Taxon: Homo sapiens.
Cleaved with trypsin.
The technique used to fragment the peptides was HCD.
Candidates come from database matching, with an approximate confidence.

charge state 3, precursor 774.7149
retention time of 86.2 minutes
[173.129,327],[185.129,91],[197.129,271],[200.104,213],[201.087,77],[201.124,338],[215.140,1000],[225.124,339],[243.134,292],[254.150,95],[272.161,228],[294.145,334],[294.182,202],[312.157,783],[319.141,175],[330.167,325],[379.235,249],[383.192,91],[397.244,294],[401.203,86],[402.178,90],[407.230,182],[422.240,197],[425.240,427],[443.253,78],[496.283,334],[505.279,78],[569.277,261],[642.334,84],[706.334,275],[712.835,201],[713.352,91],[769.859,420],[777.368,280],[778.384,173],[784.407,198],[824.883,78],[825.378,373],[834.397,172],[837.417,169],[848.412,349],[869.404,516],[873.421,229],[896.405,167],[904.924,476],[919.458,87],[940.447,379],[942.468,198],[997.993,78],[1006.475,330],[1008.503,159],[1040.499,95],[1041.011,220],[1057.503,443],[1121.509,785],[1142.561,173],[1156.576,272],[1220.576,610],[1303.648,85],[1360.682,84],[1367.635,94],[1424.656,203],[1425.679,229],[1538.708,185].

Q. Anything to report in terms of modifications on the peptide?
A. Yes, the peptide bears oxidation on M19.

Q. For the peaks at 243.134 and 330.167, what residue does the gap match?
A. Observed difference: 87.033. Matching residue: serine (S). Residue mass: 87.032.

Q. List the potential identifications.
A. ELSLAAAQNGFVDSAAAHM[Oxidation]GAFK
Match confidence: confident, 99%

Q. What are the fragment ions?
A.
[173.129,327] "internal LS-CO",[185.129,91] "internal LA",[197.129,271] "none",[200.104,213] "internal AQ",[201.087,77] "none",[201.124,338] "internal LS",[215.140,1000] "a2",[225.124,339] "b2-H2O",[243.134,292] "b2",[254.150,95] "internal SLA-H2O",[272.161,228] "internal SLA",[294.145,334] "none",[294.182,202] "y2",[312.157,783] "b3-H2O",[319.141,175] "internal NGF",[330.167,325] "b3",[379.235,249] "none",[383.192,91] "none",[397.244,294] "none",[401.203,86] "none",[402.178,90] "none",[407.230,182] "none",[422.240,197] "y4",[425.240,427] "b4-H2O",[443.253,78] "b4",[496.283,334] "b5-H2O",[505.279,78] "y5-CH4SO",[569.277,261] "y5",[642.334,84] "y6-CH4SO",[706.334,275] "y6",[712.835,201] "y14²⁺",[713.352,91] "none",[769.859,420] "y15²⁺",[777.368,280] "y7",[778.384,173] "none",[784.407,198] "y8-CH4SO",[824.883,78] "y16-H2O²⁺",[825.378,373] "y16-NH3²⁺",[834.397,172] "none",[837.417,169] "none",[848.412,349] "y8",[869.404,516] "y17²⁺",[873.421,229] "none",[896.405,167] "y18-NH3²⁺",[904.924,476] "y18²⁺",[919.458,87] "y9",[940.447,379] "y19²⁺",[942.468,198] "none",[997.993,78] "none",[1006.475,330] "y10",[1008.503,159] "y21-CH4SO²⁺",[1040.499,95] "y21²⁺",[1041.011,220] "none",[1057.503,443] "y11-CH4SO",[1121.509,785] "y11",[1142.561,173] "none",[1156.576,272] "y12-CH4SO",[1220.576,610] "y12",[1303.648,85] "y13-CH4SO",[1360.682,84] "none",[1367.635,94] "y13",[1424.656,203] "y14",[1425.679,229] "none",[1538.708,185] "y15".

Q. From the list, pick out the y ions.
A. y2, y4, y5, y6, y7, y8, y9, y10, y11, y12, y13, y14, y15, y17, y18, y19 and y21.

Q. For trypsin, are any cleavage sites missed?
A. No, none.